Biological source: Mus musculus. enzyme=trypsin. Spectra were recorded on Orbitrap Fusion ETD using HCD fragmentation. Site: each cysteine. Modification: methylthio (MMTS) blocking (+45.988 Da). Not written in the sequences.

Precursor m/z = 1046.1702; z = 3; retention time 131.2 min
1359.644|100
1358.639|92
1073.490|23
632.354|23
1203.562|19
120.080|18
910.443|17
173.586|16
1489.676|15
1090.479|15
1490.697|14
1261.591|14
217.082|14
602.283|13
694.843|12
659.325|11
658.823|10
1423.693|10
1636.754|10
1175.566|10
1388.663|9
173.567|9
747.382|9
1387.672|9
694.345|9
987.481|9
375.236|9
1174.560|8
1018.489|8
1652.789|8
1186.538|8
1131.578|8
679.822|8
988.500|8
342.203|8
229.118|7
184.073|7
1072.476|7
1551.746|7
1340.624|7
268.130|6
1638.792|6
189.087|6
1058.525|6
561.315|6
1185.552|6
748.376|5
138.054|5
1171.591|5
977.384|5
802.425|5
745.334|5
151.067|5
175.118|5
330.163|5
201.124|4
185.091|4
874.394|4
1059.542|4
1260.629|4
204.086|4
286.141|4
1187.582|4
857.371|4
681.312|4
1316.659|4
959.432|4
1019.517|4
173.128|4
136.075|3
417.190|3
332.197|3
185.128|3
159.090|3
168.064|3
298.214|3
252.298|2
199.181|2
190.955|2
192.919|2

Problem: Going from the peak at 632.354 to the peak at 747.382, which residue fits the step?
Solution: Gap 115.028: aspartate (D), residue mass 115.027.

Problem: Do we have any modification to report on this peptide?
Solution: None to report.

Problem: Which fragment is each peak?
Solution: y1 +R at 175.118 | y3 +SL at 375.236 | y4 +W at 561.315 | y5 +A at 632.354 | y6 +D at 747.382 | y7 +Y at 910.443 | y8 +Y at 1073.490 | y9 +T at 1174.560 | y10 +S at 1261.591 | y11 +P at 1358.639 | y11^2 at 679.822 | y12 +M at 1489.676 | y12^2 at 745.334 | y13 +F at 1636.754 | b2 +SE at 217.082 | b3 +L at 330.163 | b4 +S at 417.190 | b9 at 977.384 | b10 +L at 1090.479 | b11 +I at 1203.562 | b12 +L at 1316.659 | b13 +A at 1387.672 | y11-18 at 1340.624 | b10-18 at 1072.476 | b11-18 at 1185.552 | b11-17 at 1186.538 | a2 at 189.087 | a11 at 1175.566 | internal LS-28 at 173.128 | internal PS at 185.091 | internal LA at 185.128 | internal LS at 201.124 | internal PST-18 at 268.130 | internal PST at 286.141 | internal ILA at 298.214 | internal ALF at 332.197 | imm F at 120.080 | imm Y at 136.075 | imm W at 159.090 | y11 isotope at 1359.644

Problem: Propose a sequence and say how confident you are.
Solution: SELSGNMEELILALFMPSTYYDAWSLR
ID confidence: very high